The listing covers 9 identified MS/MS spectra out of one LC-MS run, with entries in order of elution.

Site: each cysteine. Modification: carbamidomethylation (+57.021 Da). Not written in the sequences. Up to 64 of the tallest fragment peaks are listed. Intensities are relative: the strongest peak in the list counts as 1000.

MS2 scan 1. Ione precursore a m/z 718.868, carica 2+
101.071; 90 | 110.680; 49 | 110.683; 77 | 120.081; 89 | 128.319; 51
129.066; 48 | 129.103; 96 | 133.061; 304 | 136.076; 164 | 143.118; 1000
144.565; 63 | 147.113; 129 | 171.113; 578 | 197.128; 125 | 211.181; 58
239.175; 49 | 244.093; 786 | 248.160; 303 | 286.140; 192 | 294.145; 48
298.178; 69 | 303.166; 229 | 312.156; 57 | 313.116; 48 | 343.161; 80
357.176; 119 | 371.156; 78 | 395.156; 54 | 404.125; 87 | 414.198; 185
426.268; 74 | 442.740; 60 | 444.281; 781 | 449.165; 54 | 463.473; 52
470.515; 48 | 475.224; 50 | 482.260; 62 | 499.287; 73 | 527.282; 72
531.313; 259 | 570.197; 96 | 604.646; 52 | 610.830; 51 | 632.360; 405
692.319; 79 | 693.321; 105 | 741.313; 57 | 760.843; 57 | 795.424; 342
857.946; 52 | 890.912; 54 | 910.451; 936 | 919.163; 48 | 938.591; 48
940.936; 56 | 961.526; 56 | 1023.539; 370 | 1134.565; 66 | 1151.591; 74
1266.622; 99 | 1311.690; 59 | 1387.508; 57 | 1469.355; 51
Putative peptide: AVDQIDYTSPVTK
ID confidence: 0.99
Fragment matches: a2 143.118 | y8 910.451 | DQ internal 244.093 | y4 444.281 | b2 171.113 | y6 632.360 | y9 1023.539 | y7 795.424 | y2 248.160 | y5 531.313 | b3 286.140 | b4 414.198 | immonium Y 136.076 | y1 147.113 | PV internal 197.128 | DQI internal 357.176 | y11 1266.622 | y1-H2O 129.103 | immonium Q 101.071 | VDQ internal 343.161 | y4-H2O 426.268 | y10 1151.591 | a5 499.287 | b5 527.282 | PVT internal 298.178 | y10-NH3 1134.565

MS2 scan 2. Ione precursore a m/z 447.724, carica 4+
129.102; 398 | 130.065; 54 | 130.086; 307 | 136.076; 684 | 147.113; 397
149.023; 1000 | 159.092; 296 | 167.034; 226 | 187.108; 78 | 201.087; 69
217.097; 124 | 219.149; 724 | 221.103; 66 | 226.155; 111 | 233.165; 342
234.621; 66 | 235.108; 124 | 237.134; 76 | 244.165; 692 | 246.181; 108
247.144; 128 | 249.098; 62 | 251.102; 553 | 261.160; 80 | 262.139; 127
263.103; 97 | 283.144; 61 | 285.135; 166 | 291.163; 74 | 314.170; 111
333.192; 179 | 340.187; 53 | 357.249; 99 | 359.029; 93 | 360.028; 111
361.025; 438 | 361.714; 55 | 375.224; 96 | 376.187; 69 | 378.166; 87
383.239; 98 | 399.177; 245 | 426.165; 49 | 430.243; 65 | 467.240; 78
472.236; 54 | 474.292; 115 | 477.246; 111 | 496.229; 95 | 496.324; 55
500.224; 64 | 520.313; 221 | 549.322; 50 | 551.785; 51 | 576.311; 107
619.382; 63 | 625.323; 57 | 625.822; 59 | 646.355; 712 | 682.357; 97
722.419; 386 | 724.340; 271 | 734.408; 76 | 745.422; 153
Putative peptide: LFDYFDQHPELHVK
ID confidence: 0.99
Fragment matches: immonium Y 136.076 | y1-H2O 129.102 | y1 147.113 | y6 722.419 | a2 233.165 | y1-NH3 130.086 | HPEL internal 477.246 | y2 246.181 | PELHV internal 576.311 | y3 383.239 | b2 261.160 | b3 376.187 | y7²⁺ 430.243 | y10²⁺+i 625.822 | y10²⁺ 625.323 | y6²⁺ 361.714 | y4 496.324 | PEL internal 340.187 | y9²⁺ 551.785 | FDY internal 426.165

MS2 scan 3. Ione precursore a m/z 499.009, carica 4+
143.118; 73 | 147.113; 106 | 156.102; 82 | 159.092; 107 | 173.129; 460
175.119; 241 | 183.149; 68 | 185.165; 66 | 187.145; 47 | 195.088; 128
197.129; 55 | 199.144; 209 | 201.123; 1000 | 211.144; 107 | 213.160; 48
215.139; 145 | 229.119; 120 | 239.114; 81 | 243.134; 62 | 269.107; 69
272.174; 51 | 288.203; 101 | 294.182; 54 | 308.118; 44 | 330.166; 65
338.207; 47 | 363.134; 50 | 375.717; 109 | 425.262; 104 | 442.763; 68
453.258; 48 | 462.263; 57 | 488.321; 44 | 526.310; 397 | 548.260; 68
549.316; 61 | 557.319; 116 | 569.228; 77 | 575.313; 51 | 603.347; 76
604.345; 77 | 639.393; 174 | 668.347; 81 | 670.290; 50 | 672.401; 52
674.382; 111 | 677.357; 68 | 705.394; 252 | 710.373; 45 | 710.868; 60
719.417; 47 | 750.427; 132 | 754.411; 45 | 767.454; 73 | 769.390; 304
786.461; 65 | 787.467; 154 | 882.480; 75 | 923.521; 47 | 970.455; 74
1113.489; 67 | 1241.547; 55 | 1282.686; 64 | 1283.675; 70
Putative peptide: ISIEMHGTLEDQLTHLR
ID confidence: 0.99
Fragment matches: b2 201.123 | a2 173.129 | y4 526.310 | y1 175.119 | y5 639.393 | TL internal 215.139 | y6-NH3 750.427 | HG internal 195.088 | y6-NH3²⁺ 375.717 | y3 425.262 | y2 288.203 | TH internal 239.114 | y7 882.480 | y6 767.454 | MH internal 269.107 | SIE internal 330.166 | y11 1282.686 | IE internal 243.134 | y12²⁺+i 710.868 | TL-H2O internal 197.129 | TL-CO internal 187.145 | y12²⁺ 710.373

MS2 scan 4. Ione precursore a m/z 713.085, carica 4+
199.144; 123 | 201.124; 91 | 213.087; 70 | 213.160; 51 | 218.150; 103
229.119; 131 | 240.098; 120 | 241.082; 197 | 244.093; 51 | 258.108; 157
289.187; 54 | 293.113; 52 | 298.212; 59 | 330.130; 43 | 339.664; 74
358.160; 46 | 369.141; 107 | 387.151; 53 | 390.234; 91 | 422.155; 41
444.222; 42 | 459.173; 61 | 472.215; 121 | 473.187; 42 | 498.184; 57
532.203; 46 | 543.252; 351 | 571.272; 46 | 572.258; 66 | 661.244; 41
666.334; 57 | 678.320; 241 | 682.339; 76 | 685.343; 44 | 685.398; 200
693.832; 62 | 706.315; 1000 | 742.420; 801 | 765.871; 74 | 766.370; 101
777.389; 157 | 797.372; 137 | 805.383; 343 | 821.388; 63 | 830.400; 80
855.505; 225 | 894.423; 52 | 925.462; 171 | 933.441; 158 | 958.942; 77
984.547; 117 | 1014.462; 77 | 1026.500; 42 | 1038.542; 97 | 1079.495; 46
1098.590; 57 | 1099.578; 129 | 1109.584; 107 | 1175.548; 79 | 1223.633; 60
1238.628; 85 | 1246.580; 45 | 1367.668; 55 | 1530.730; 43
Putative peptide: DRAEAYVQEEQYEEAIKDYETAAK
ID confidence: 0.99
Fragment matches: b6 706.315 | b5 543.252 | b7 805.383 | a6 678.320 | y8 925.462 | b8 933.441 | a7 777.389 | QE internal 258.108 | y7 797.372 | b4 472.215 | QE-H2O internal 240.098 | y10 1109.584 | QEE-H2O internal 369.141 | y2 218.150 | y13²⁺+i 766.370 | y9 1038.542 | y4 390.234 | y2-NH3 201.124 | y11 1238.628 | y17-NH3²⁺ 1014.462 | y16²⁺ 958.942 | y6 682.339 | y13²⁺ 765.871 | y14-NH3²⁺ 821.388 | y12 1367.668 | y3 289.187 | QEE internal 387.151 | YE internal 293.113 | y15²⁺ 894.423 | EEA internal 330.130 | y13 1530.730 | a4 444.222 | YEE internal 422.155

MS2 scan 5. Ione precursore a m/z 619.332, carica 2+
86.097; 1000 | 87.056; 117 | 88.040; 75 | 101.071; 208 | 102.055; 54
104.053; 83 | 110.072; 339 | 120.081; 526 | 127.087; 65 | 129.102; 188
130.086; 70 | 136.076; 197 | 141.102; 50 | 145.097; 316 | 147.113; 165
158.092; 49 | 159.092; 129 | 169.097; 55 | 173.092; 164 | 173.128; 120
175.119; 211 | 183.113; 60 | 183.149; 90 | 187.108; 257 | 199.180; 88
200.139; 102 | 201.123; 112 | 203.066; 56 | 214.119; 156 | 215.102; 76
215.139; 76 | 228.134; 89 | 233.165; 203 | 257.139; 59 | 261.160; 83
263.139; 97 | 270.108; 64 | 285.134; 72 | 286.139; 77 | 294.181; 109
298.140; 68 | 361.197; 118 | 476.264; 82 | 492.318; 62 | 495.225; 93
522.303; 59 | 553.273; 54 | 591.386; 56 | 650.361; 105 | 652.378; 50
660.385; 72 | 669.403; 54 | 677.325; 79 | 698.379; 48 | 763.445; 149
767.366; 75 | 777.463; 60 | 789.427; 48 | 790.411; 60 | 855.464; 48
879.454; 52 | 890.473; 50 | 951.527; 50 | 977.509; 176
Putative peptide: TANSSWVVVFK
ID confidence: 0.99
Fragment matches: immonium F 120.081 | a2 145.097 | y1-H2O 129.102 | y1 147.113 | b2 173.092 | immonium W 159.092 | immonium N 87.056 | y2 294.181 | y8²⁺ 476.264 | y1-NH3 130.086 | b3-NH3 270.108 | y4 492.318 | y6 777.463 | y5 591.386 | y8 951.527

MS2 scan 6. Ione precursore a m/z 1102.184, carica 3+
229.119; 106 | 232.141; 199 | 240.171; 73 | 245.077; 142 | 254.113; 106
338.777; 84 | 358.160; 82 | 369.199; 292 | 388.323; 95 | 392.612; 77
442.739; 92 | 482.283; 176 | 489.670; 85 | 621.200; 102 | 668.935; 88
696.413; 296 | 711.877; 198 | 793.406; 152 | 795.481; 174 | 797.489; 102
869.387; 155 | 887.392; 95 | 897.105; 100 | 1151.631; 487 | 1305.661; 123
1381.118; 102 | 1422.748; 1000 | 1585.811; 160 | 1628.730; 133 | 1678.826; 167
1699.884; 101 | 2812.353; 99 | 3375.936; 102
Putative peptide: ATLDEEDLVDSTSDDIYPSSPMQVTLLHGR
ID confidence: 0.90
Fragment matches: y13 1422.748 | y10 1151.631 | y6 696.413 | y3 369.199 | y2 232.141 | y13²⁺ 711.877 | y4 482.283 | y7 795.481 | y14 1585.811 | b8-H2O 869.387 | y14²⁺ 793.406 | DE internal 245.077 | LD internal 229.119 | b8 887.392 | LDE internal 358.160

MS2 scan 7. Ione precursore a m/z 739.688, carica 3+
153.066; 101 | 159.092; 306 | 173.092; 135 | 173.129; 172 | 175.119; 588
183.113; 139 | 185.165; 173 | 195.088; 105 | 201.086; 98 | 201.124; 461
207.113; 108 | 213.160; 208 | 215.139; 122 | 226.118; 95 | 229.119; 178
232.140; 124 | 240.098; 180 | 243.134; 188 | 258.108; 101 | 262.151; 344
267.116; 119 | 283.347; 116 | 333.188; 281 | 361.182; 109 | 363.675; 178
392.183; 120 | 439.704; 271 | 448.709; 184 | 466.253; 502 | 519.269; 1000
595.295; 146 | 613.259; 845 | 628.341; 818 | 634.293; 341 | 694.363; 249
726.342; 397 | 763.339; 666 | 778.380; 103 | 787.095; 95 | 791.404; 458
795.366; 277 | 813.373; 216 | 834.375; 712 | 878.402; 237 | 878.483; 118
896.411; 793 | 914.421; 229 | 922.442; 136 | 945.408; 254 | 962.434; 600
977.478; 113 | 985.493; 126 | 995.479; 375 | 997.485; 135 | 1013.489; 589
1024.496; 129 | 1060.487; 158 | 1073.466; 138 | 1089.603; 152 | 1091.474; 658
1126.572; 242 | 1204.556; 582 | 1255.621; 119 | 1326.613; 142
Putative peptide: HGTSTELSTVLEQAEDWASR
ID confidence: 0.99
Fragment matches: y4 519.269 | b6 613.259 | b9-H2O 896.411 | y7 834.375 | y6 763.339 | y9 1091.474 | y8 962.434 | b10 1013.489 | y1 175.119 | y10 1204.556 | LS internal 201.124 | b7 726.342 | b10-H2O 995.479 | y2 262.151 | y5 634.293 | immonium W 159.092 | y3 333.188 | b8-H2O 795.366 | y8-NH3 945.408 | b11 1126.572 | b9 914.421 | b8 813.373 | VL internal 213.160 | EL internal 243.134 | b9-H2O²⁺ 448.709 | EQ-H2O internal 240.098 | b7²⁺ 363.675 | VL-CO internal 185.165 | LS-CO internal 173.129 | LS-H2O internal 183.113 | y9-H2O 1073.466 | AE-CO internal 173.092 | a10 985.493 | EL-CO internal 215.139 | b12 1255.621 | b2 195.088 | EQ internal 258.108 | AE internal 201.086

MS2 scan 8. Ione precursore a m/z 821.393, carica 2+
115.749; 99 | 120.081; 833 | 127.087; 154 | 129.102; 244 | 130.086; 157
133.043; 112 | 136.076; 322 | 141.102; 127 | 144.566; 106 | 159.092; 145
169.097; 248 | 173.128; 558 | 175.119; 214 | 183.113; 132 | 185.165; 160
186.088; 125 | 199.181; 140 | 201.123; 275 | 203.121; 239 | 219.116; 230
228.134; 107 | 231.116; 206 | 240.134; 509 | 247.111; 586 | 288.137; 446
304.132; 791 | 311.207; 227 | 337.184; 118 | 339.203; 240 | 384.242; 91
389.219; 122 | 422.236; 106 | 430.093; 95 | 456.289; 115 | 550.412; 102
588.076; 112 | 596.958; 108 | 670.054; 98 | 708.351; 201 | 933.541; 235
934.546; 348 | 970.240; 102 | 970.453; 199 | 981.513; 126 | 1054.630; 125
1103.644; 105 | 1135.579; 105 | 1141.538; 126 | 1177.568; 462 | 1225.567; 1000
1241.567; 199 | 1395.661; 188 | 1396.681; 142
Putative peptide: M[+15.9949]VGLPSAFDMMLTGR
ID confidence: 0.90
Fragment matches: y11 1225.567 | immonium F 120.081 | b3 304.132 | b2 247.111 | b3-CH4SO 240.134 | a2 219.116 | y1 175.119 | y6 708.351 | y8 970.453 | y13 1395.661 | b2-CH4SO 183.113

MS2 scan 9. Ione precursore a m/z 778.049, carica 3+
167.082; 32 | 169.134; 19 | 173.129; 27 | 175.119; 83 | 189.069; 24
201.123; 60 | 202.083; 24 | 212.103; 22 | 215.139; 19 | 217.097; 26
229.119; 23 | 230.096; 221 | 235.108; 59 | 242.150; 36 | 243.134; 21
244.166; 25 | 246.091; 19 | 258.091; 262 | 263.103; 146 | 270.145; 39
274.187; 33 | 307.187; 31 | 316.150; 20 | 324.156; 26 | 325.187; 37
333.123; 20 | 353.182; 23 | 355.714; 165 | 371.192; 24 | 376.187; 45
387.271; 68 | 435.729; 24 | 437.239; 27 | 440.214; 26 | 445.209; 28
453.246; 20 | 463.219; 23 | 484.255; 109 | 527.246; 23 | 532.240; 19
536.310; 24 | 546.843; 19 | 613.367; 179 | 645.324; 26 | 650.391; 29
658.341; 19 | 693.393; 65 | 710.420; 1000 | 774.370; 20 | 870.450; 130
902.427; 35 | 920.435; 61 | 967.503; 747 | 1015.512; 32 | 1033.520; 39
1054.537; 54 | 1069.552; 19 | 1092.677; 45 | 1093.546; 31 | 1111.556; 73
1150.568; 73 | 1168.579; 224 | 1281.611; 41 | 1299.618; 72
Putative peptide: FDLSSLEAGLMGGSPCPPEIVR
ID confidence: 0.99
Fragment matches: y6 710.420 | y8 967.503 | PC internal 258.091 | y11 1168.579 | PC-CO internal 230.096 | y5 613.367 | y6²⁺ 355.714 | b2 263.103 | y7 870.450 | y8²⁺ 484.255 | y1 175.119 | y11-H2O 1150.568 | y10 1111.556 | y12 1299.618 | y3 387.271 | y6-NH3 693.393 | b9 920.435 | LS internal 201.123 | a2 235.108 | y9 1054.537 | b3 376.187 | y12-H2O 1281.611 | b10 1033.520 | AGL internal 242.150 | b9-H2O 902.427 | y2 274.187 | b10-H2O 1015.512 | y5²⁺ 307.187 | y10-H2O 1093.546 | b4-H2O 445.209 | PPEI internal 437.239 | LS-CO internal 173.129 | PPE internal 324.156 | b6-H2O 645.324 | y7²⁺ 435.729 | MG internal 189.069 | GGS internal 202.083 | LEAG internal 371.192 | PPEIV internal 536.310 | b4 463.219 | DL internal 229.119 | LE internal 243.134 | MGGS internal 333.123 | b7-H2O 774.370 | DLS internal 316.150 | MGG internal 246.091 | b5-H2O 532.240 | LE-CO internal 215.139

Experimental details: This one is from Dicentrarchus labrax. Sample details: material: liver; time: 85 days of feeding. Digestion of the proteins employed trypsin. The instrument used was Q Exactive.